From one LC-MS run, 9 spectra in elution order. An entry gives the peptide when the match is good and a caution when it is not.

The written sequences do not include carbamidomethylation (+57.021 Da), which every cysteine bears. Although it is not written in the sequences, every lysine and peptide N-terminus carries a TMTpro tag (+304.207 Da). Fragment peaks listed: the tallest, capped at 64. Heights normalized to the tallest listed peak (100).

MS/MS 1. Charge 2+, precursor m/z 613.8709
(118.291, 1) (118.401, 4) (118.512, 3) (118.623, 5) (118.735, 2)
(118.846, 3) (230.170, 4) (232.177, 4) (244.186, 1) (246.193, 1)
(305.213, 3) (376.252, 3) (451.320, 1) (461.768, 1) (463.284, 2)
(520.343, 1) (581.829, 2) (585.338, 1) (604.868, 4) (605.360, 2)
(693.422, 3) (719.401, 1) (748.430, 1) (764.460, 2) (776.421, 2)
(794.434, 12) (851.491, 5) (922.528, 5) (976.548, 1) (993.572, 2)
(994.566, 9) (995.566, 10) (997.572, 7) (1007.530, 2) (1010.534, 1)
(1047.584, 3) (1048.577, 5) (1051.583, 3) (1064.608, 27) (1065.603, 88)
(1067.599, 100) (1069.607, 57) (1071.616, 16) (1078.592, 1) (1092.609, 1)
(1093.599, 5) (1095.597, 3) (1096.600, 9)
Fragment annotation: none made
Candidates: unidentified

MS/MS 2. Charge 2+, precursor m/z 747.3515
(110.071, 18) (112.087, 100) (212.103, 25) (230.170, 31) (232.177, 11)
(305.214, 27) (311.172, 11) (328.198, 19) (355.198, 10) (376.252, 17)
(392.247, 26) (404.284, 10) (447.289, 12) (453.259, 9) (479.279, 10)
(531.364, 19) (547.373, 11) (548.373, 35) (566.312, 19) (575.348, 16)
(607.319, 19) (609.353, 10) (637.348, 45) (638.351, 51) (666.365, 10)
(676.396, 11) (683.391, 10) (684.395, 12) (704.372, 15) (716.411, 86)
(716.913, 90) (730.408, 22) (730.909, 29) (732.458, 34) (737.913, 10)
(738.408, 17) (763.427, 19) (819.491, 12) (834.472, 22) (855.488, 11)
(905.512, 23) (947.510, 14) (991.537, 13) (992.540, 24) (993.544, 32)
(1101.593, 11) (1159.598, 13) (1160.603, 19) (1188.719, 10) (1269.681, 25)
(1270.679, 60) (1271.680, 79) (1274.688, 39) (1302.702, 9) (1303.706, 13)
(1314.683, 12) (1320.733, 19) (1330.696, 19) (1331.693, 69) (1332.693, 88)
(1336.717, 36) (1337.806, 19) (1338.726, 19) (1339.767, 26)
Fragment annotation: none made
Candidates: not identified

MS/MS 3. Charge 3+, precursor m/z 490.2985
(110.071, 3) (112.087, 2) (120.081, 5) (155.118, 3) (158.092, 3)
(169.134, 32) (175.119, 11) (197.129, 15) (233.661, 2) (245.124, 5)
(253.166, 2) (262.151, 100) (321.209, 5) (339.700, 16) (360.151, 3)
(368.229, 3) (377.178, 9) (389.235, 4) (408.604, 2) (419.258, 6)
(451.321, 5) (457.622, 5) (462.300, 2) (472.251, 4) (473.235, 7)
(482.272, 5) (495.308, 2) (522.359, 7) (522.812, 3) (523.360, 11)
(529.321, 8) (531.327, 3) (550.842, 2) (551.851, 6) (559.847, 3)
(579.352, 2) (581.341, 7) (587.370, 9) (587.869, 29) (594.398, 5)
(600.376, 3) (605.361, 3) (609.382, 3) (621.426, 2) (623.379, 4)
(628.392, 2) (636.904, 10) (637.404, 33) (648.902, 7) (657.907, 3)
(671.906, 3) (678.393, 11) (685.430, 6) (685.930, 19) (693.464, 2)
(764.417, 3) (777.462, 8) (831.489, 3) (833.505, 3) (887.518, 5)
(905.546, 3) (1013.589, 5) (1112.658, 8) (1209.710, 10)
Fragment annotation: none made
Candidates: no reliable match

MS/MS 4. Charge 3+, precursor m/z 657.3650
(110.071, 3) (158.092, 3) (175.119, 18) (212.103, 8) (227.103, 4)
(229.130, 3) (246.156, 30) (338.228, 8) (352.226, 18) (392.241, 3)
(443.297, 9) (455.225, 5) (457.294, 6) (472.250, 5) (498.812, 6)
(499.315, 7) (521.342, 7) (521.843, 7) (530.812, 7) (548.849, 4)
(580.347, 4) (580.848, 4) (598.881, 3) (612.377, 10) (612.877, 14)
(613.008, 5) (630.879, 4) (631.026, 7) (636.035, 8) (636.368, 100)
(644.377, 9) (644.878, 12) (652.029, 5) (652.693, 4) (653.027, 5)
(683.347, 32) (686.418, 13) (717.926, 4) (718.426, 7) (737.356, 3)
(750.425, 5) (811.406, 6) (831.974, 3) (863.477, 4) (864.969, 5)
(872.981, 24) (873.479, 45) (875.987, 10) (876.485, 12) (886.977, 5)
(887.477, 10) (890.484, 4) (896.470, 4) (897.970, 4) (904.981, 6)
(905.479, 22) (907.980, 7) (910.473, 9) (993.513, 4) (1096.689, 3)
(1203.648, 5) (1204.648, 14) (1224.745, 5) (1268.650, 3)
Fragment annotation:
175.119  y1 +R
246.156  y2 +A
472.250  y4 +PE
683.347  y6 +PN
811.406  y7 +Q
910.473  y8 +V
352.226  b3^2 +RLE
457.294  b5^2 +PL
530.812  b6^2 +M[+15.9949]
580.347  b7^2 +V
644.377  b8^2 +Q
158.092  y1-NH3
229.130  y2-NH3
455.225  y4-NH3
993.513  y9-CH4SO
1203.648  y11-CH4SO
686.418  b3-NH3
392.241  b4-NH3^2
636.035  precursor-CH4SO^3
580.848  b7^2 M+1
644.878  b8^2 M+1
Candidates:
* RLEPLM[+15.9949]VQPNPEAR (99%)
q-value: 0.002 | Residues the ladder does not order: R1-E3, P4-L5, P9-N10, P11-E12

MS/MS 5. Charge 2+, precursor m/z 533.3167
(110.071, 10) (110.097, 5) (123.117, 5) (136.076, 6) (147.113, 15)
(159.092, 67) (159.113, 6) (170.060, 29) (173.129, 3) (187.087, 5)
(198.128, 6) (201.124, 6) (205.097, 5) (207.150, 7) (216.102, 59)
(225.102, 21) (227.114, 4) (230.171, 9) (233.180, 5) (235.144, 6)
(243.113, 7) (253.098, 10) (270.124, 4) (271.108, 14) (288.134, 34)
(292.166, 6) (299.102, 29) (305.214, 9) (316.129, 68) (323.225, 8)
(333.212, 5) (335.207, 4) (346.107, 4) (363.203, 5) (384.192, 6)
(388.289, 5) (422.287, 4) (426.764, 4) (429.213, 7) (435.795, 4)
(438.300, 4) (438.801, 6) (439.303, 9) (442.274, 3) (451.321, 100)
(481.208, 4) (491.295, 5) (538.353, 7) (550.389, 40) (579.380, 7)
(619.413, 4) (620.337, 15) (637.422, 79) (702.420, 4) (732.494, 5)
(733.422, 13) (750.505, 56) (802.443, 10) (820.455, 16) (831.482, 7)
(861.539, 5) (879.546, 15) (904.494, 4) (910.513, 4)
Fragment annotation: none made
Candidates: unknown

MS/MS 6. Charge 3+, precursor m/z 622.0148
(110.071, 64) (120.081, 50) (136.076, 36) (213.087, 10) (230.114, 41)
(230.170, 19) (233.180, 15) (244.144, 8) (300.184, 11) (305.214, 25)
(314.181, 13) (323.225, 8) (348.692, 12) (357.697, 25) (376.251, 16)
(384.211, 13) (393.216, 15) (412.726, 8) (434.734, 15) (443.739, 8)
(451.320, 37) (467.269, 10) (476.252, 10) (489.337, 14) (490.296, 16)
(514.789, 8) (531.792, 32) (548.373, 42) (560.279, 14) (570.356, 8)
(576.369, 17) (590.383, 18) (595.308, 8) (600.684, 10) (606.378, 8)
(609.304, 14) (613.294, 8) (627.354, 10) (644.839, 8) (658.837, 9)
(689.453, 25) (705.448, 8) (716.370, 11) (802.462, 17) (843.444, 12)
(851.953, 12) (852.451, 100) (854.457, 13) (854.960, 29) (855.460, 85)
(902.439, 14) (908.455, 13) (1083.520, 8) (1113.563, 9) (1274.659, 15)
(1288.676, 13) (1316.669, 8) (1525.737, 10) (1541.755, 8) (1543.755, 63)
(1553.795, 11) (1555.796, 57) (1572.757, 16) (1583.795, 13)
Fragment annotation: none made
Candidates: no confident match

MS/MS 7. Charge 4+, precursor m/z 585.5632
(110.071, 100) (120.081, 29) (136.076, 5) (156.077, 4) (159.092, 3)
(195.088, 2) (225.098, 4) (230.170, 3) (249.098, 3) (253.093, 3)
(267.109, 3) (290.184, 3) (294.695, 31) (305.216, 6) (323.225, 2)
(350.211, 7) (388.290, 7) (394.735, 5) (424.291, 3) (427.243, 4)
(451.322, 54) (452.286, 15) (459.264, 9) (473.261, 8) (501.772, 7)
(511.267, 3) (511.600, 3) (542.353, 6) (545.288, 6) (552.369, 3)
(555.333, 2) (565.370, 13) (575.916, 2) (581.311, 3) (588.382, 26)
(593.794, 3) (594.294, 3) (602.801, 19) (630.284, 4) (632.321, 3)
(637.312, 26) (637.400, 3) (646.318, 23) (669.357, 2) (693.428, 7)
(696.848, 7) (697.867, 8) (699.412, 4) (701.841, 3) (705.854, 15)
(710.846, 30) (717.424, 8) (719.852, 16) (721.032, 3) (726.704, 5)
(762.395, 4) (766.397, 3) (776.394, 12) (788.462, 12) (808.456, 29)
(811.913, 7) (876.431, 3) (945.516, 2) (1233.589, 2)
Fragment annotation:
451.322  y1 +K
588.382  y2 +H
294.695  y2^2
717.424  y3 +E
788.462  y4 +A
394.735  y4^2
350.211  y6^3 +FL
669.357  y9^2 +SDS
697.867  y10^2 +G
766.397  y11^2 +H
511.267  y11^3
452.286  b1 +F
565.370  b2 +L
693.428  b3 +Q
808.456  b4 +D
945.516  b5 +H
473.261  b5^2
501.772  b6^2 +G
545.288  b7^2 +S
602.801  b8^2 +D
646.318  b9^2 +S
719.852  b10^2 +F
776.394  b11^2 +L
811.913  b12^2 +A
876.431  b13^2 +E
699.412  y3-H2O
593.794  b8-H2O^2
594.294  b8-NH3^2
637.312  b9-H2O^2
710.846  b10-H2O^2
424.291  a1
581.311  precursor-NH3^4
195.088  internal-HG
225.098  internal-DH-CO
249.098  internal-EH-H2O
253.093  internal-DH
267.109  internal-EH
110.071  immonium H
120.081  immonium F
305.216  cleaved tag
511.600  y11^3 M+1
Candidates:
* FLQDHGSDSFLAEHK (99%)
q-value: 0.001 | Residues the ladder does not order: none

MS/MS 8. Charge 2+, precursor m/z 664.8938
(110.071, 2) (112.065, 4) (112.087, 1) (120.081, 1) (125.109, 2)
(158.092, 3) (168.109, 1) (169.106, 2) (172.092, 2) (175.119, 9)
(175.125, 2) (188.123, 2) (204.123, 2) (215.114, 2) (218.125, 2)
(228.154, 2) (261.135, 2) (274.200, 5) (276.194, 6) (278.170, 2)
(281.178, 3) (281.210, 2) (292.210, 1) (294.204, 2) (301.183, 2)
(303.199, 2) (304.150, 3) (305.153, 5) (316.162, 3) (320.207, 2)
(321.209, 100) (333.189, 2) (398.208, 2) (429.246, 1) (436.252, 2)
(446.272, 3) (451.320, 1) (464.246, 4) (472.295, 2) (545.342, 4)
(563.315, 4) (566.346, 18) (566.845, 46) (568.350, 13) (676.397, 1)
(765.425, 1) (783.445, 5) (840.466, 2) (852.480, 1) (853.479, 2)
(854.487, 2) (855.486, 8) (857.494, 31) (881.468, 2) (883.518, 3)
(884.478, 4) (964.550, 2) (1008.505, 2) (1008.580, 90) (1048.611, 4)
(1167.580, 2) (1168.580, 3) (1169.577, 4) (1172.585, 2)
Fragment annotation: none made
Candidates: unassigned

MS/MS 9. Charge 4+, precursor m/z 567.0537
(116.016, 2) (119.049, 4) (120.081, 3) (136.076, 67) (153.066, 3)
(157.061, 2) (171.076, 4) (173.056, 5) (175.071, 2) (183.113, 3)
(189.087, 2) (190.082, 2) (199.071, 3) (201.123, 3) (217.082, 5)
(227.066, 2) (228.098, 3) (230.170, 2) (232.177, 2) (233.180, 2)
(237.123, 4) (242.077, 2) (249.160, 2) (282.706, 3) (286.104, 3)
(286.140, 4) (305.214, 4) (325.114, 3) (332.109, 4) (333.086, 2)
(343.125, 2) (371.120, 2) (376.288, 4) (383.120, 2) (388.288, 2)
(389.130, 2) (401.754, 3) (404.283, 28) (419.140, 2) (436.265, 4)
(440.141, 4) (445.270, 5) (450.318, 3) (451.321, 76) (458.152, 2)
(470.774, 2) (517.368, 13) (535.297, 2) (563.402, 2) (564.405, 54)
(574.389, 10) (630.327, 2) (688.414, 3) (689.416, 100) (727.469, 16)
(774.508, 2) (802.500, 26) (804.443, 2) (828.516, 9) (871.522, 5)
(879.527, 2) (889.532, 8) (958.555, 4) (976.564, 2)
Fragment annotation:
451.321  y1 +K
564.405  y2 +L
282.706  y2^2
727.469  y3 +Y
828.516  y4 +T
404.283  b1 +V
517.368  b2 +L
574.389  b3 +G
689.416  b4 +D
802.500  b5 +L
889.532  b6 +S
976.564  b7 +S
871.522  b6-H2O
958.555  b7-H2O
376.288  a1
774.508  a5
157.061  internal-SS-H2O
173.056  internal-GD
175.071  internal-SS
183.113  internal-LS-H2O
189.087  internal-SE-CO
199.071  internal-SE-H2O
201.123  internal-LS
217.082  internal-SE
286.140  internal-LGD
332.109  internal-SED
333.086  internal-DGC
389.130  internal-SEDG
419.140  internal-SSED
136.076  immonium Y
305.214  cleaved tag
Candidates:
* VLGDLSSEDGCTYLK (99%)
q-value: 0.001 | Residues the ladder does not order: E8-C11

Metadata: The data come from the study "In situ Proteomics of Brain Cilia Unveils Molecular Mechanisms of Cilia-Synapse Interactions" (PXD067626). Species of origin: Mus musculus. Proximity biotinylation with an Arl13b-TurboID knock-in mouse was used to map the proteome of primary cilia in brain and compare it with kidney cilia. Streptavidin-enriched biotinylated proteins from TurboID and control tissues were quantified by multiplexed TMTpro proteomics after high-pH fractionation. Sample details: extract: streptavidin-enriched biotinylated proteins; fraction: fraction 5. The protease here was trypsin. Fragmentation = HCD.